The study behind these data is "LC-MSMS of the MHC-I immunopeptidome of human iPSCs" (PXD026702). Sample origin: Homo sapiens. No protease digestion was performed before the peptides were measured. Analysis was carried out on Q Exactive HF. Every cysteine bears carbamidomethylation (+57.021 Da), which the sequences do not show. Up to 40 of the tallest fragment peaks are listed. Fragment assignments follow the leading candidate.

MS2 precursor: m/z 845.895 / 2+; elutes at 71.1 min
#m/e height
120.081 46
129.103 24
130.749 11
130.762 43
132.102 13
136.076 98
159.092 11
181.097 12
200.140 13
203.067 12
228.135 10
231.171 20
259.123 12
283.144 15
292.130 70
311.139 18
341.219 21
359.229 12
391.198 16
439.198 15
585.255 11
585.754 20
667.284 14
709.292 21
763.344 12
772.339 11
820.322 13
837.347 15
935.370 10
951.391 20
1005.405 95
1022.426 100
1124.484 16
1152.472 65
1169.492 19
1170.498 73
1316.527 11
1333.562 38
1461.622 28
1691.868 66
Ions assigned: 132.102 [y1], 231.171 [y2], 359.229 [y3], 709.292 [b6], 837.347 [b7], 951.391 [b8], 1022.426 [b9], 1169.492 [b10], 585.255 [b10(2+)], 341.219 [y3-18], 820.322 [b7-17], 1005.405 [b9-17], 1152.472 [b10-17], 200.140 [QV-28 internal], 228.135 [QV internal], 283.144 [FY-28 internal], 292.130 [YQ internal], 311.139 [FY internal], 391.198 [YQV internal], 439.198 [FYQ internal], 120.081 [immonium F], 136.076 [immonium Y]
Peptide: QHDEAQQNAFYQVL
Match confidence: 99%
PTMs: none; Backbone bonds with an ion: 8 of 13; Protein match: Immunoglobulin G-binding protein A (spa, P38507); Protein positions: 38-51; Protein's organism: Staphylococcus aureus; Measured neutral mass: 1689.775 Da; Stretches of unproven order: Q1-Q6